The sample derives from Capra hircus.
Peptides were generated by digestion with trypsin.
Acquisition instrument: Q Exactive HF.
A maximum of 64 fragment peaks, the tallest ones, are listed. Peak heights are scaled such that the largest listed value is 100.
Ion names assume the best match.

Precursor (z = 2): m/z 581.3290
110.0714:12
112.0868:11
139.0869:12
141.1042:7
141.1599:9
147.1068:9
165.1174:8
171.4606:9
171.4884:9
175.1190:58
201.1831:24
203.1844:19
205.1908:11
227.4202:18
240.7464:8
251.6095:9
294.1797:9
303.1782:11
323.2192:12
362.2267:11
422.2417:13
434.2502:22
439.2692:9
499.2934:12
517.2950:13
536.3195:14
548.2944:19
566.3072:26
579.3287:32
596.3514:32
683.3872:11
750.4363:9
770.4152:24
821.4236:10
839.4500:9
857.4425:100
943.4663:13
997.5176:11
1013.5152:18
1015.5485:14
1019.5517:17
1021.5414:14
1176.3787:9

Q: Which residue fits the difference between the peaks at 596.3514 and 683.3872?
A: With a residue mass of 87.0320, serine (S) matches the gap of 87.0358.

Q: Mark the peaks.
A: 175.1190 -> y1 +R | 303.1782 -> y2 +Q | 499.2934 -> y4 +PV | 596.3514 -> y5 +P | 683.3872 -> y6 +S | 770.4152 -> y7 +S | 566.3072 -> b3 +[iTRAQ8plex]-SSS | 579.3287 -> y5-NH3 | 548.2944 -> b3-H2O | 294.1797 -> PPV internal | 422.2417 -> PPVQ internal | 112.0868 -> imm R-NH3

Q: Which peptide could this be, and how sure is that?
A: [iTRAQ8plex]-SSSPPVQR (confident, 99%)

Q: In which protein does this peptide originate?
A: Receptor tyrosine kinase like orphan receptor 1 (A0A8C2NSK8), residues 463 to 470 (shared; other genes: 8).

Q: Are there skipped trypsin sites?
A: Count: 0.